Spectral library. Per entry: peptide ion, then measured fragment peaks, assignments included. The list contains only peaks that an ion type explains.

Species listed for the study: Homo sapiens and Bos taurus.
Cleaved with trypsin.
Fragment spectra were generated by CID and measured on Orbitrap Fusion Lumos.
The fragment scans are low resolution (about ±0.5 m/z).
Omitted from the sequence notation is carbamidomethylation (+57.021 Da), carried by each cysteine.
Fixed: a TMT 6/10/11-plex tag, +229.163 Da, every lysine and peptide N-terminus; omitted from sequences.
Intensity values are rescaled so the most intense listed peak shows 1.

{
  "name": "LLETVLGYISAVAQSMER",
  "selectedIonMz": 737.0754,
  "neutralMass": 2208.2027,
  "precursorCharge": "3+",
  "msms": [
  {"mz": 435.25, "I": 0.22, "label": "y3"},
  {"mz": 522.24, "I": 0.39, "label": "y4"},
  {"mz": 559.99, "I": 0.45, "label": "b8^2+"},
  {"mz": 616.56, "I": 0.75, "label": "b9^2+"},
  {"mz": 650.29, "I": 0.35, "label": "y5"},
  {"mz": 651.11, "I": 0.51, "label": "b10-H2O^2+"},
  {"mz": 660.04, "I": 0.28, "label": "b10^2+"},
  {"mz": 686.56, "I": 1.00, "label": "b11-H2O^2+ or b4"},
  {"mz": 695.56, "I": 0.13, "label": "b11^2+"},
  {"mz": 721.33, "I": 0.38, "label": "y6"},
  {"mz": 722.39, "I": 0.15, "label": "y6 M+1"},
  {"mz": 745.11, "I": 0.60, "label": "b12^2+"},
  {"mz": 780.62, "I": 0.82, "label": "b13^2+"},
  {"mz": 820.40, "I": 0.29, "label": "y7"},
  {"mz": 821.42, "I": 0.11, "label": "y7 M+1"},
  {"mz": 879.20, "I": 0.20, "label": "b15-H2O^2+"},
  {"mz": 888.18, "I": 0.54, "label": "b15^2+"},
  {"mz": 891.46, "I": 0.13, "label": "y8"},
  {"mz": 898.57, "I": 0.10, "label": "b6"},
  {"mz": 944.68, "I": 0.16, "label": "b16-H2O^2+"},
  {"mz": 955.59, "I": 0.18, "label": "b7"},
  {"mz": 978.46, "I": 0.20, "label": "y9"},
  {"mz": 1118.61, "I": 0.16, "label": "b8"}
]
}
ID confidence: 99%